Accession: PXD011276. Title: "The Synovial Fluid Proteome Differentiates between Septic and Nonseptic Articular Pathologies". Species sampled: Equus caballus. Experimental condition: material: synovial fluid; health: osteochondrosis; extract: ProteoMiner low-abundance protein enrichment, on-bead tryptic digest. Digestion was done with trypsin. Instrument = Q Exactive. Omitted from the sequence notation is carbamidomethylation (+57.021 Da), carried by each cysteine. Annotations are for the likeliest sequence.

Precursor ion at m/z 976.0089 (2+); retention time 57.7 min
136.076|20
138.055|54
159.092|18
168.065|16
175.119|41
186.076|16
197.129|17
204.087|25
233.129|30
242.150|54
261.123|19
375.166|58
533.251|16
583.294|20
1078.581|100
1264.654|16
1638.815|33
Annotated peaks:
- y1, 175.12
- y5, 583.29
- y9, 1078.58
- y10, 1264.65
- y13, 1638.82
- b3, 242.15
- int. PV, 197.13
- int. PY-CO, 233.13
- int. PY, 261.12
- int. PYN, 375.17
- immonium Y, 136.08
- immonium W, 159.09
Rank 1: GALAPYNWPVWLGVHDR, probability 90%
PTMs: none
Chemical formula: C93H131N25O22
Theoretical neutral mass: 1949.9901 Da
Precursor error: +6.8 ppm
Cleavages seen: 6 of 16
Precursor neutral mass: 1950.003 Da